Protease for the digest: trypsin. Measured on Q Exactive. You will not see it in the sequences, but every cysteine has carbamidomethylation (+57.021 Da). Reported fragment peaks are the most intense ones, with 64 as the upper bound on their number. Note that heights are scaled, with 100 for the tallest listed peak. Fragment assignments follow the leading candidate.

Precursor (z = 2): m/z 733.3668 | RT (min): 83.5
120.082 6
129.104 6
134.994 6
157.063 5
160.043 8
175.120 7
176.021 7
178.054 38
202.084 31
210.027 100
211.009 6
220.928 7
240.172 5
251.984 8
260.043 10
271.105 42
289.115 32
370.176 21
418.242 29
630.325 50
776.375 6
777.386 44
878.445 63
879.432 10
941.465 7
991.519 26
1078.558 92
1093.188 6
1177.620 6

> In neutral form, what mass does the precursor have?
1464.719 Da, obtained as 2 × (m/z − 1.00728).

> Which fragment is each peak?
175.120: y1 +R; 418.242: y4 +GSV; 630.325: y6 +PD; 777.386: y7 +F; 878.445: y8 +T; 991.519: y9 +L; 1078.558: y10 +S; 1177.620: y11 +V; 202.084: b2 +SN; 289.115: b3 +S; 271.105: b3-H2O; 370.176: b4-H2O; 120.082: immonium F

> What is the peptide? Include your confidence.
- SNSVSLTFPDGSVR: 99%